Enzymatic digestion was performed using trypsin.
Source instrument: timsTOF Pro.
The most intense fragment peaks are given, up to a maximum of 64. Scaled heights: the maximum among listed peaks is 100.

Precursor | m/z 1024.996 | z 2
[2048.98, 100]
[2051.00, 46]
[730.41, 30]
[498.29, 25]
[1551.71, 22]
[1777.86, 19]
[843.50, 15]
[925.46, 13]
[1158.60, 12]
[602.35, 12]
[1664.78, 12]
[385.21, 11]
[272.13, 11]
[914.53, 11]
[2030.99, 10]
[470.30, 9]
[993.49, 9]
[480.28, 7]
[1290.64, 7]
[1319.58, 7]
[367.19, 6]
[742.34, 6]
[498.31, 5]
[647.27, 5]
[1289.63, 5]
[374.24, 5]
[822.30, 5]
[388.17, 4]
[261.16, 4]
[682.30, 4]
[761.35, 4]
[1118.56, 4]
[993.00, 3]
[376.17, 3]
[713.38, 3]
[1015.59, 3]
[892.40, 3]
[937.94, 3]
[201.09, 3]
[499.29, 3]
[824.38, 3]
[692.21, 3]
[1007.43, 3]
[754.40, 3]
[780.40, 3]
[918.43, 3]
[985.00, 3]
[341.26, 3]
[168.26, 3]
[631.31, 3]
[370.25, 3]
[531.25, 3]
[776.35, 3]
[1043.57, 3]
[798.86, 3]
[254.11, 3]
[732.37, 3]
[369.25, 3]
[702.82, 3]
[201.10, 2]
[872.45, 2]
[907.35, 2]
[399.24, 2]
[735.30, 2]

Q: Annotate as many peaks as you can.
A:
ion	m/z
b2+	201.09
b3-H2O+	254.11
y2+	261.16
b3+	272.13
b4-H2O+	367.19
AALI internal	369.25
y3+	374.24
b4+	385.21
y4-NH3+	470.30
b5-H2O+	480.28
b5+	498.29
y5+	602.35
y6-NH3+	713.38
y6+	730.41
b7-H2O+	742.34
y13++	776.35
y14-NH3++	824.38
y7+	843.50
y8+	914.53
prec-CH4SO++	993.00
y9+	1043.57
y10+	1158.60
y11+	1289.63
y11+ M+1	1290.64
b12+	1319.58
y13+	1551.71
y14+	1664.78
y15+	1777.86
prec+	2048.98

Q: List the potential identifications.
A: {"EAALIDM[Oxidation]MDEAIQDLLNK": 0.99}

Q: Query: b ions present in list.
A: b2, b3, b4, b5 and b12.

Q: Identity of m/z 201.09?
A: m/z 201.09, ion b2+, the first 2 residues (EA), charge 1+.

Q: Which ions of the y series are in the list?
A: y2, y3, y5, y6, y7, y8, y9, y10, y11, y13, y14 and y15.